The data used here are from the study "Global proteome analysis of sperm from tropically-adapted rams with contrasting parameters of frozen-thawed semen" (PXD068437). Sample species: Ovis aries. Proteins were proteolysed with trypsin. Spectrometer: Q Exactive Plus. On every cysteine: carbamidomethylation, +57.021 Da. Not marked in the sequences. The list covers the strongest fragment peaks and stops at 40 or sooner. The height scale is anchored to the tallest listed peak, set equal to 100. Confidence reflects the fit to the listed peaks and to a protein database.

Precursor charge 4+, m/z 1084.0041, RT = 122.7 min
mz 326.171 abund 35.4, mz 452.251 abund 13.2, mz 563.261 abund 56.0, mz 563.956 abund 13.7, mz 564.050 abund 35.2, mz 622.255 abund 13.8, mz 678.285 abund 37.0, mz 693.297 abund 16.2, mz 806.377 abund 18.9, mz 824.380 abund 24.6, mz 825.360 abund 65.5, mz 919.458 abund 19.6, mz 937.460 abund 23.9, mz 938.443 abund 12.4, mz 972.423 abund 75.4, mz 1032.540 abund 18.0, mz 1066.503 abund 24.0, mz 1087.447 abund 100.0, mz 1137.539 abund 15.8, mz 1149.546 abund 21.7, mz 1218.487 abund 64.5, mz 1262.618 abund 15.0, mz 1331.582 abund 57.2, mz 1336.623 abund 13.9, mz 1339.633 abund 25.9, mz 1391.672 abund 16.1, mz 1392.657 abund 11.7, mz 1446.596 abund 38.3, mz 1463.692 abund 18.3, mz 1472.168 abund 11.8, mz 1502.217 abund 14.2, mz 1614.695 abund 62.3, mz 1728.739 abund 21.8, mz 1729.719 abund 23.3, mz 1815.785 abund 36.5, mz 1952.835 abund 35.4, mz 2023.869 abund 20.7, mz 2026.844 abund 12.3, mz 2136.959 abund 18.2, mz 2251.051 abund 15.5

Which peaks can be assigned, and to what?
y4 (563.261), y5 (678.285), y6 (825.360), y7 (972.423), y8 (1087.447), y9 (1218.487), y10 (1331.582), y11 (1446.596), y13 (1614.695), y14 (1728.739), y15 (1815.785), y16 (1952.835), y17 (2023.869), y18 (2136.959), y23^2 (1392.657), y34^3 (1336.623), b3 (326.171), b10 (1149.546), b11 (1262.618), b12 (1391.672), PPEK internal (452.251)

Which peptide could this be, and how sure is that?
VPEPPEKENEIEASNCFLILAHSNPADLMDFFDEQMR
P(correct): 99%

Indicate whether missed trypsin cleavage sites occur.
After K7; 1 in total.